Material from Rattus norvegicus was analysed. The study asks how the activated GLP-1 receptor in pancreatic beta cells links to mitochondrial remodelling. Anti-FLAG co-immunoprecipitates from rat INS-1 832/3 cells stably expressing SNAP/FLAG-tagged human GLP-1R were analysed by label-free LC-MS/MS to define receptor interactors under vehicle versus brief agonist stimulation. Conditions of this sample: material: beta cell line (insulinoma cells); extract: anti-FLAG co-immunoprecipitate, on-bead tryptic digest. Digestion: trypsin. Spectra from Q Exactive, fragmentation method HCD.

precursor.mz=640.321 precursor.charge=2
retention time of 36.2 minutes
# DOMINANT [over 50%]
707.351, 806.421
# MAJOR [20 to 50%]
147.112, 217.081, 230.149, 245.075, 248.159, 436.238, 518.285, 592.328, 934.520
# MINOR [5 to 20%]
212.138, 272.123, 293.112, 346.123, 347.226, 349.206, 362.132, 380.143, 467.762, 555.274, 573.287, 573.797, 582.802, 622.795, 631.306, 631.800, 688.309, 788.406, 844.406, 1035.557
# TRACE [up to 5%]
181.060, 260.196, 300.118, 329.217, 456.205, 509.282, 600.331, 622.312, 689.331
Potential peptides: {"DETKVDGVSTTK": "99%"}
Mods: none
Molecular formula: C52H90N14O23
Matched intensity: 89%
Protein: Eukaryotic translation initiation factor 4B (Eif4b, Q5RKG9)
Organism: Rattus norvegicus
Fragment ions: 147.112 y(1) | 217.081 a(2) | 230.149 y(2)-H2O | 245.075 b(2) | 248.159 y(2) | 272.123 internal VDG | 329.217 internal TKV | 346.123 b(3) | 349.206 y(3) | 436.238 y(4) | 456.205 b(4)-H2O | 467.762 y(9) 2+ | 509.282 y(10)-H2O 2+ | 518.285 y(10) 2+ | 555.274 b(5)-H2O | 573.287 b(5) | 573.797 y(11)-H2O 2+ | 582.802 y(11) 2+ | 592.328 y(6) | 631.306 parent-H2O 2+ | 631.800 parent-NH3 2+ | 688.309 b(6) | 707.351 y(7) | 788.406 y(8)-H2O | 806.421 y(8) | 844.406 b(8) | 934.520 y(9) | 1035.557 y(10)